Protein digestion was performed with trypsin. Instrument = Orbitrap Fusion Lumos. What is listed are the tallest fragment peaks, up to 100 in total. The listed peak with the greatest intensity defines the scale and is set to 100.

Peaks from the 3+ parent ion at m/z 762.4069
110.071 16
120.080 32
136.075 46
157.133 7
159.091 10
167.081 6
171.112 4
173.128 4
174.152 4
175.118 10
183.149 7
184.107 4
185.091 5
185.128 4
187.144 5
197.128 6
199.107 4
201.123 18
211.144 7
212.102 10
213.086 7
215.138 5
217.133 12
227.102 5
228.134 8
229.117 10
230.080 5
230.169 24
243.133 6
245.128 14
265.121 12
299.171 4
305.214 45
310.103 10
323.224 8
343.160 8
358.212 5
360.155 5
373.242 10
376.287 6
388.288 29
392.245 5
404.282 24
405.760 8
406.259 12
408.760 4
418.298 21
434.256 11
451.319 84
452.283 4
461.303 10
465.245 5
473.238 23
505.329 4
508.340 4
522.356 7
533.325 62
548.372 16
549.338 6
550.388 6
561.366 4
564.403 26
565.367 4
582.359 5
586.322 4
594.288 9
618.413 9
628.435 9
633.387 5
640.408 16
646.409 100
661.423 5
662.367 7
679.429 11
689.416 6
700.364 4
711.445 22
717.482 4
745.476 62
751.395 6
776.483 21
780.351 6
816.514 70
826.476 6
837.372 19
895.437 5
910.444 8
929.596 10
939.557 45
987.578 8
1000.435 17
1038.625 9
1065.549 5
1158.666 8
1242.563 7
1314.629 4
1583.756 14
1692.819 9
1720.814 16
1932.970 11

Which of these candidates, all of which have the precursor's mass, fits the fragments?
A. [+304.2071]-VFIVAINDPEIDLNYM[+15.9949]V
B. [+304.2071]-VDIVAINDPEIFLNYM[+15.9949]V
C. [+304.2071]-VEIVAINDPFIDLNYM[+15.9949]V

C fits best. Matches (b and y ions) = 2 for A, 2 for B and 9 for C.

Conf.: high, 95%
Fragment annotation: 120.080 is imm. F, 136.075 is imm. Y, 201.123 is y2-CH4SO, 265.121 is y2, 299.171 is int(AIN), 305.214 is whole tag, 343.160 is int(IND), 358.212 is int(PFI), 360.155 is int(DPF), 376.287 is a1, 404.282 is b1, 473.238 is int(DPFI), 505.329 is a2, 533.325 is b2, 586.322 is int(PFIDL), 618.413 is a3, 646.409 is b3, 700.364 is int(PFIDLN), 717.482 is a4, 745.476 is b4, 816.514 is b5, 929.596 is b6, 1158.666 is b8, 1242.563 is y10